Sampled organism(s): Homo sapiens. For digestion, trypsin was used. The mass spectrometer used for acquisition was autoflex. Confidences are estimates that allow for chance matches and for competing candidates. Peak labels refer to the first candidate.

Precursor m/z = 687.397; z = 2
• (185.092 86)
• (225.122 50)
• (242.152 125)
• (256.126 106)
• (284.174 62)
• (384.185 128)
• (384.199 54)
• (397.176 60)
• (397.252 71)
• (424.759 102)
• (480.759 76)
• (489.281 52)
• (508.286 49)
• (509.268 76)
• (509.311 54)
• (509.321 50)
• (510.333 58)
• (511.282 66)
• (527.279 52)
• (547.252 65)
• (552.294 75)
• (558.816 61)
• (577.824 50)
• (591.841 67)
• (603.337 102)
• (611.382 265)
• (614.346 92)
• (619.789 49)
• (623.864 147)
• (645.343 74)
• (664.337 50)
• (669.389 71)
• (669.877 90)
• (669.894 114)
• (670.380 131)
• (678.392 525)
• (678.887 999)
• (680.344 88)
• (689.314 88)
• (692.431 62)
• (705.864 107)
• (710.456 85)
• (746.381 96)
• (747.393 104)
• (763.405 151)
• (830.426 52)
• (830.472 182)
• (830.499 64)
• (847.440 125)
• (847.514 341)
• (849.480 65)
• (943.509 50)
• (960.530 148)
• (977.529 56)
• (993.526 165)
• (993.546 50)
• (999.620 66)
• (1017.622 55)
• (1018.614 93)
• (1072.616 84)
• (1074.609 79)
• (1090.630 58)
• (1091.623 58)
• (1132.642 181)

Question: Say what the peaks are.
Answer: {"p-NH3++": 678.887, "p-H2O++": 678.392, "y7+": 847.514, "y5+": 611.382, "y10+": 1132.642, "b7+": 763.405, "b9-NH3+": 960.530, "b8-NH3+": 847.440, "b2+": 242.152, "b7-NH3+": 746.381, "b11++": 614.346, "y6+": 710.456, "b10-H2O+": 1072.616, "b9-NH3++": 480.759, "b5-H2O+": 509.268, "y3+": 397.252, "y9-H2O+": 999.620, "y7-NH3+": 830.499, "y2+": 284.174, "b4-NH3+": 397.176, "b10+": 1090.630, "y4+": 510.333, "b9+": 977.529, "y9+": 1017.622, "y9++": 509.311, "b5+": 527.279, "b9++": 489.281, "b2-NH3+": 225.122, "b6+": 664.337}

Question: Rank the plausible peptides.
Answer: QLDGIHVTILHK, 99%

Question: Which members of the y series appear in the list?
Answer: y2, y3, y4, y5, y6, y7, y9 and y10.

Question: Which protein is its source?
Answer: Pro-interleukin-16 (IL16, Q14005), residues 1107 to 1118.

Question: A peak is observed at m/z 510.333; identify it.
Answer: That peak, m/z 510.333, is y4+: the last 4 residues (ILHK), charge 1+.

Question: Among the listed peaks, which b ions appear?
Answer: b2, b5, b6, b7, b9, b10 and b11.